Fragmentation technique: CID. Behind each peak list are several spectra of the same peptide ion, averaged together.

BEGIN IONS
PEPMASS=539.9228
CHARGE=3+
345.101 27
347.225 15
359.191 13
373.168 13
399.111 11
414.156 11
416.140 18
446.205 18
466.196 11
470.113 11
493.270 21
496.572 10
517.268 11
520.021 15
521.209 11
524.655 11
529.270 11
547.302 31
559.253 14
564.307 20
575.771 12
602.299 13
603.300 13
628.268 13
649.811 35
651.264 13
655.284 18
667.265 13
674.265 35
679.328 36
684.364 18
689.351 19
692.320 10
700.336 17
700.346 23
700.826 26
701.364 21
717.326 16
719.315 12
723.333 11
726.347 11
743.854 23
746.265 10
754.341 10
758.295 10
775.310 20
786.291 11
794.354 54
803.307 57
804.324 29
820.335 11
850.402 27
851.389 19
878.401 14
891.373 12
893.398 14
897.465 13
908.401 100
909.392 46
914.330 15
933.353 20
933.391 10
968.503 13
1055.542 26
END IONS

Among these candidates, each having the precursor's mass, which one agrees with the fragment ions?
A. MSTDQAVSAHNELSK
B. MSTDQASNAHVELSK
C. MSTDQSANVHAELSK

C, which is MSTDQSANVHAELSK. How many b and y ions does each candidate match? 7 for A, 6 for B and 9 for C.

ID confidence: 99%
Peaks accounted for:
347.225,y3+
547.302,y5+
684.364,y6+
897.465,y8+
968.503,y9+
1055.542,y10+
649.811,y12++
700.346,y13++
743.854,y14++